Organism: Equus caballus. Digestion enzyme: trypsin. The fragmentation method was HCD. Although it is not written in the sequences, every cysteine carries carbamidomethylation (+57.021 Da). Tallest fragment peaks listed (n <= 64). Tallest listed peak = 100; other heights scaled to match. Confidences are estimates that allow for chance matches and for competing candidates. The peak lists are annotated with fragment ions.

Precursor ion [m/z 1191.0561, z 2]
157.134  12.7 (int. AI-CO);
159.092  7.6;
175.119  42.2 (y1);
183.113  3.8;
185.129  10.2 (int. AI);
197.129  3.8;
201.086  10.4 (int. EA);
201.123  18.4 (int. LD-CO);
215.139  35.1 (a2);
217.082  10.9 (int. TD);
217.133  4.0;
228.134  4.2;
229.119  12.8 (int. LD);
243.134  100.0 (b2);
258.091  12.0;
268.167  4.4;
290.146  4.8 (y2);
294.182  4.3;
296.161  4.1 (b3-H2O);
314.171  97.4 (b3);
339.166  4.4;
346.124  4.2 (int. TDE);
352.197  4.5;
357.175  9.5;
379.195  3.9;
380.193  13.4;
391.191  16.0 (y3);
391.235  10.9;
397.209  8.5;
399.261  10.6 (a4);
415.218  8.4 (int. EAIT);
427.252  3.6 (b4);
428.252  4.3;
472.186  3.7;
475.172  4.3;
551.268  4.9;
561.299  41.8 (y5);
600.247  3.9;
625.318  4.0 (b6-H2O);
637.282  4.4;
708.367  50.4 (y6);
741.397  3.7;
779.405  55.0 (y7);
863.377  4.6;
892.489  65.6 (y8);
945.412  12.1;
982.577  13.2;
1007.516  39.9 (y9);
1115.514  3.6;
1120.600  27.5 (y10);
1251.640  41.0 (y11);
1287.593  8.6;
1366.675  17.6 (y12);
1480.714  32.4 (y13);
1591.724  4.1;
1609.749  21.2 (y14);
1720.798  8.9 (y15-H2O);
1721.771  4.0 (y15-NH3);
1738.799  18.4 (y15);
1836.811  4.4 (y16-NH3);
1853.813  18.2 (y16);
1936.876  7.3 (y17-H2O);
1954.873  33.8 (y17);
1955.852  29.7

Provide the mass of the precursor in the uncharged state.
The calculation (m/z − 1.00728) × 2 returns 2380.098 Da.

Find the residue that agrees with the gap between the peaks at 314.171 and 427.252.
Measured gap 113.081 versus residue mass 113.084: a match to leucine or isoleucine (L/I).

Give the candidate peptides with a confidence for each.
LEAITDEENDMLDLAFGLTDR (0.90)

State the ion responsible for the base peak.
The ion observed at m/z 243.134 is b2. It represents the first 2 residues (LE), charge 1+.

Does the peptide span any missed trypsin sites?
None were missed.